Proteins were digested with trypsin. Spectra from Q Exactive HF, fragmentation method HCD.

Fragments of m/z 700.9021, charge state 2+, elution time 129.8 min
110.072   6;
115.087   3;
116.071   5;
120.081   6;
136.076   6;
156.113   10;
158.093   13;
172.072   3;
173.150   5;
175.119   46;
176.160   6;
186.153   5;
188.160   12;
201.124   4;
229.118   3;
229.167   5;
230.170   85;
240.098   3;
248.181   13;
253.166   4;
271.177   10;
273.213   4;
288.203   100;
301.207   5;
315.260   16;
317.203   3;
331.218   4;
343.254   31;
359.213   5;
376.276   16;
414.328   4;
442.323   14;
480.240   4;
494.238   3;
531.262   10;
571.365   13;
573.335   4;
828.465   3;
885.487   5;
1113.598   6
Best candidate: [+229.1629]-LVEQEGLDLR
P(correct): 99%
Also possible: none found
Mods: a TMT 6/10/11-plex tag on the N-terminus | Calculated monoisotopic mass: 1399.7874 Da | Mass error: +1.6 ppm | Explained intensity: 72% | Measured neutral mass: 1399.790 Da | Residues the ladder does not order: Q4-E5, L7-D8
Peak identities:
110.072   6 (?);
115.087   3 (?);
116.071   5 (?);
120.081   6 (?);
136.076   6 (?);
156.113   10 (?);
158.093   13 (y1-NH3);
172.072   3 (?);
173.150   5 (?);
175.119   46 (y1);
176.160   6 (?);
186.153   5 (?);
188.160   12 (?);
201.124   4 (VE-CO internal);
229.118   3 (VE internal);
229.167   5 (?);
230.170   85 (tag ion);
240.098   3 (?);
248.181   13 (?);
253.166   4 (?);
271.177   10 (y2-NH3);
273.213   4 (?);
288.203   100 (y2);
301.207   5 (?);
315.260   16 (a1);
317.203   3 (?);
331.218   4 (?);
343.254   31 (b1);
359.213   5 (?);
376.276   16 (?);
414.328   4 (a2);
442.323   14 (b2);
480.240   4 (y8++);
494.238   3 (?);
531.262   10 (?);
571.365   13 (b3);
573.335   4 (y5);
828.465   3 (b5);
885.487   5 (b6);
1113.598   6 (b8)